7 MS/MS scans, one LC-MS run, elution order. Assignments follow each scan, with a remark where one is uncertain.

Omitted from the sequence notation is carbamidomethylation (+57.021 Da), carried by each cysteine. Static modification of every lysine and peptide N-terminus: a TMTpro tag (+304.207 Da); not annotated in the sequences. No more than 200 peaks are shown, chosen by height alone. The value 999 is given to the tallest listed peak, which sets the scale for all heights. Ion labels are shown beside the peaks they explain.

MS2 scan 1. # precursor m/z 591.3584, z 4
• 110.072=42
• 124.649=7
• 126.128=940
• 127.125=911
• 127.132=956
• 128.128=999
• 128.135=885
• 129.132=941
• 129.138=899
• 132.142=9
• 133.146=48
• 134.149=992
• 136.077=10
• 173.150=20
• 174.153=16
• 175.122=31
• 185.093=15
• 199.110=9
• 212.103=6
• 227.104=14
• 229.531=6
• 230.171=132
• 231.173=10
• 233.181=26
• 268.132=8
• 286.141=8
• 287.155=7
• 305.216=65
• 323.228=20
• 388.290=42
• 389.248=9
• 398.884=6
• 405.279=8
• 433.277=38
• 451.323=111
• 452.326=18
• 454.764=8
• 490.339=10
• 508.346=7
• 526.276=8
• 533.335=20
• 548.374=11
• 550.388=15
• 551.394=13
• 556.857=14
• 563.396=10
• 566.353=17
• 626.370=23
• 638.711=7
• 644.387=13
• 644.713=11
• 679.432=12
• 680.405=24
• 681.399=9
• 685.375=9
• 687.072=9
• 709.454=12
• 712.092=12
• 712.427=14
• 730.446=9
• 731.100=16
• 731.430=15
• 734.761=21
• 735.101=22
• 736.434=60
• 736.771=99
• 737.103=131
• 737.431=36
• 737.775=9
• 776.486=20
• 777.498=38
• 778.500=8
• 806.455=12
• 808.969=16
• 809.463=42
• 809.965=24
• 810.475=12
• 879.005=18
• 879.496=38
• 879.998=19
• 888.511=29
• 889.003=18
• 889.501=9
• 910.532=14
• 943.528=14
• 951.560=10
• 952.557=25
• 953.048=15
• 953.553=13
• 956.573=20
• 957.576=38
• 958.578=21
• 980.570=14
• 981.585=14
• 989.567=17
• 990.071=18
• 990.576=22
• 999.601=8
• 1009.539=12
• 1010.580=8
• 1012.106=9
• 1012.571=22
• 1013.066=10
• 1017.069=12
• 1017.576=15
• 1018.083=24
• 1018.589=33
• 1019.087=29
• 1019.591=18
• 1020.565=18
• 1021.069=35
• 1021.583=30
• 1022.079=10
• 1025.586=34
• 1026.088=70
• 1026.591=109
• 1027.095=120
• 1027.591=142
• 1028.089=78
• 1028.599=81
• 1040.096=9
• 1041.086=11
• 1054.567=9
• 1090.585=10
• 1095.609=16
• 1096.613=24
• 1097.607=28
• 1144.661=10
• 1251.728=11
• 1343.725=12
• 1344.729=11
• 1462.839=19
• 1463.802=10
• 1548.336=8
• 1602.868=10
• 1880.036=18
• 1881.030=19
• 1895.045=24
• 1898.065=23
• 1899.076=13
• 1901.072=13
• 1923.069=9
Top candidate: none found

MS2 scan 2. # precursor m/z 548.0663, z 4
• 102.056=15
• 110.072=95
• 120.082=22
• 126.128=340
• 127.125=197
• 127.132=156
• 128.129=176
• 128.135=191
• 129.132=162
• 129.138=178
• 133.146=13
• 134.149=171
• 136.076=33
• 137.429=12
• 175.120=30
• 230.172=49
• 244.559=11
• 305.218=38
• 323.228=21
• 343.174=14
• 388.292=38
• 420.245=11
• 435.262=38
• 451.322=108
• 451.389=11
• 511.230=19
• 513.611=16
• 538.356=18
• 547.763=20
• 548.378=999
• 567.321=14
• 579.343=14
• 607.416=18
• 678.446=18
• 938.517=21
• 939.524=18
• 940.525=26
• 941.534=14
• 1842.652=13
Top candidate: no peptide assigned

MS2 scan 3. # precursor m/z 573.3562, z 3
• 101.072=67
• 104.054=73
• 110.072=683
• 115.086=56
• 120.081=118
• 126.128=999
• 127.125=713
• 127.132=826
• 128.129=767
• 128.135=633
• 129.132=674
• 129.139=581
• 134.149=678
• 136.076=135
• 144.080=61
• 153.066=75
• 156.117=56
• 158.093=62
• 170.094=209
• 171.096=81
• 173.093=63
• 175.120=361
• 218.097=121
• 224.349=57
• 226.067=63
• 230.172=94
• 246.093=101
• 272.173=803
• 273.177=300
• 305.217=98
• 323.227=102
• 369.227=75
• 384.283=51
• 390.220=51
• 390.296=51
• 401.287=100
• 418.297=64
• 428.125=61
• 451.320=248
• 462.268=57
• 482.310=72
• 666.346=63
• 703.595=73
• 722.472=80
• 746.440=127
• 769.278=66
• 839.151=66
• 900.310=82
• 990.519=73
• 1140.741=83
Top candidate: no reliable match

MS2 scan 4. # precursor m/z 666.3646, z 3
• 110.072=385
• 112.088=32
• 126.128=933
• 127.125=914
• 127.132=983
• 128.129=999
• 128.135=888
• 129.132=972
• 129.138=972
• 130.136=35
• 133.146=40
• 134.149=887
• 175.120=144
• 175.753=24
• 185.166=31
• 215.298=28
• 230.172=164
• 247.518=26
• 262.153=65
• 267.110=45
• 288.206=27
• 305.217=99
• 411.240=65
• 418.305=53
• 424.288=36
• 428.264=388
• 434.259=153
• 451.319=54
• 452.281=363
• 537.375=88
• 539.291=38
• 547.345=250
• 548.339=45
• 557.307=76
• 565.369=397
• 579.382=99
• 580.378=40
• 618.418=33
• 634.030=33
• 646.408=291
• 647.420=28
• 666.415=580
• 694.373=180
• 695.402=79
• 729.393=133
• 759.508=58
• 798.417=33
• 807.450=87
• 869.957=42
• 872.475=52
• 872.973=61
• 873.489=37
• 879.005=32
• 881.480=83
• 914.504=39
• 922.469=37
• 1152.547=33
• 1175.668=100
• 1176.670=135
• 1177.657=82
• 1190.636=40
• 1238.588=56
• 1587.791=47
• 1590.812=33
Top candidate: unassigned

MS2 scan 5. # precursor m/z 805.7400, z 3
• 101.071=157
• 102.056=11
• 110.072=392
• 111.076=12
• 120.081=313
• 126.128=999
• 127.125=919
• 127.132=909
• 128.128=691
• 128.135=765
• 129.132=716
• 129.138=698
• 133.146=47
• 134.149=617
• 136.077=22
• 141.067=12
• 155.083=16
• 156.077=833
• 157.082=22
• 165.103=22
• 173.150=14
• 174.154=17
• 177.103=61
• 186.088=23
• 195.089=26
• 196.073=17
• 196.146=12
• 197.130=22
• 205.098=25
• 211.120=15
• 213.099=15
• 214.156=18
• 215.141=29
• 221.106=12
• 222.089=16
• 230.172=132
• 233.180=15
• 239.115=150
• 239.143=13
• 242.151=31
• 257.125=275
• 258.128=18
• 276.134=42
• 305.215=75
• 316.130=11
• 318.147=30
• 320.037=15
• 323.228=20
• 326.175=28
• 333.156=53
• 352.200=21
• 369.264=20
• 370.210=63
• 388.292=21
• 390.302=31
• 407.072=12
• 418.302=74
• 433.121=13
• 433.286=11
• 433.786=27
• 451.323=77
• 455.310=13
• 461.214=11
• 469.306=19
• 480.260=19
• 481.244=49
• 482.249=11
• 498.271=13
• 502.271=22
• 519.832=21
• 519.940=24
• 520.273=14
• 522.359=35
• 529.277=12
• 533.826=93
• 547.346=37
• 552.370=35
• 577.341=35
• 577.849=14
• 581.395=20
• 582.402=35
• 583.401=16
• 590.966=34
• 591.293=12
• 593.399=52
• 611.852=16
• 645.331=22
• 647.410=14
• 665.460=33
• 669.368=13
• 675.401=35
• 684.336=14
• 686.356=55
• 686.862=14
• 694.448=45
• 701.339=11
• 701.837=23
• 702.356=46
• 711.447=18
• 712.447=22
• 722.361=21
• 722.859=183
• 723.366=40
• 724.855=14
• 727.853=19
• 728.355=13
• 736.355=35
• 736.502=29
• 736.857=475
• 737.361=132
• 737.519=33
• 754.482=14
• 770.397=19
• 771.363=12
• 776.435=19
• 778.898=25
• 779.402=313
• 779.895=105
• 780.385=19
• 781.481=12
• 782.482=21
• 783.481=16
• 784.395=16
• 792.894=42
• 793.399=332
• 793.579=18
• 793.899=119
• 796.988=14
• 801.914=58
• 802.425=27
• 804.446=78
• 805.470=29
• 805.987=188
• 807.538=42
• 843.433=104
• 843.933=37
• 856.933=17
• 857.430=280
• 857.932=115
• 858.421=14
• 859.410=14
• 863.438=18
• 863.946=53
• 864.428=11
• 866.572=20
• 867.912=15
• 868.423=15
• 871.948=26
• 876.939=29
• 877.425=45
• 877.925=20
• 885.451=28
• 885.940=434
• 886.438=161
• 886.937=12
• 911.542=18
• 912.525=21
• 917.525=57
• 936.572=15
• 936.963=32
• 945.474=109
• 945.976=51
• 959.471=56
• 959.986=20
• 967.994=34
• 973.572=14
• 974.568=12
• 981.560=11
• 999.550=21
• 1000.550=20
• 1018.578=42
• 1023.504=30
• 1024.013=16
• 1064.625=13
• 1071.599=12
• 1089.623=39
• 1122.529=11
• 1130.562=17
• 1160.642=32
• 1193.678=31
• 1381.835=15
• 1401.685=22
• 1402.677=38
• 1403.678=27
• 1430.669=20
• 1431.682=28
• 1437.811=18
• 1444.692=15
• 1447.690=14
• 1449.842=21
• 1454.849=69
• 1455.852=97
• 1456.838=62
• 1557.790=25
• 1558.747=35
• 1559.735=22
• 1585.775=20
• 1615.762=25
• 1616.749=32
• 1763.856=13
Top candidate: unidentified
Several fragments fit a peptide of similar m/z: IEQELTAAK (2+, m/z 805.99): y1 (451.323), y2 (522.359), y3 (593.399), b3 (675.401), b4 (804.446), b5 (917.525), y6 (936.572), b6 (1018.578), y7 (1064.625), b8 (1160.642)

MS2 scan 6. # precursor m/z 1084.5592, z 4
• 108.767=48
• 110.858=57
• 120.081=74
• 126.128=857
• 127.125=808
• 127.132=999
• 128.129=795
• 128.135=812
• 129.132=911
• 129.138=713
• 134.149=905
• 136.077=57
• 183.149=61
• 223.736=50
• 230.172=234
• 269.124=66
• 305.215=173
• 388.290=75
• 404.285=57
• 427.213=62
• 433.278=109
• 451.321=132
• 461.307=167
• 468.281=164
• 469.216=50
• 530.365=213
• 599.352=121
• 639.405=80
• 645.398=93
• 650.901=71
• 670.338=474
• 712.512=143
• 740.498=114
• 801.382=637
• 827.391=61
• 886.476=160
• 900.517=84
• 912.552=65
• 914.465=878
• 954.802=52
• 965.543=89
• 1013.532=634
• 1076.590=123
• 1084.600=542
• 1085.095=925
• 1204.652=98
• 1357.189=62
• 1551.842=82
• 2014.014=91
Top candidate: unknown

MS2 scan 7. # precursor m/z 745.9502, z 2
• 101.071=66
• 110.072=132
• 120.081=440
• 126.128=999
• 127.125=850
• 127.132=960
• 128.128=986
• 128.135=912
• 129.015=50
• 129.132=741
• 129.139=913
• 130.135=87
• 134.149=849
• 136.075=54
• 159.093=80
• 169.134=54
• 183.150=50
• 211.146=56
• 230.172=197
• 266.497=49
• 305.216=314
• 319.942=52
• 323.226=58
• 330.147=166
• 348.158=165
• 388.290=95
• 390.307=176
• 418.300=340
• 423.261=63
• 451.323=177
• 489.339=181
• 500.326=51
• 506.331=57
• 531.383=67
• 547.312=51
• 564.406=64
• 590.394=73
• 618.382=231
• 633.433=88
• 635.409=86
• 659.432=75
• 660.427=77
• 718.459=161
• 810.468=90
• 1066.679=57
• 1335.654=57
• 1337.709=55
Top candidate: unidentified

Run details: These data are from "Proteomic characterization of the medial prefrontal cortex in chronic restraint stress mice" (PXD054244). Species: Mus musculus. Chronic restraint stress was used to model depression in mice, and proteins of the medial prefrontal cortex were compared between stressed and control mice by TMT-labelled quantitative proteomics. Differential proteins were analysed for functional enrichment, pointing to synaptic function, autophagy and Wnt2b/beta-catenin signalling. Recorded for this sample: material: medial prefrontal cortex. Proteins were proteolysed with trypsin. Instrument | Orbitrap Fusion Lumos.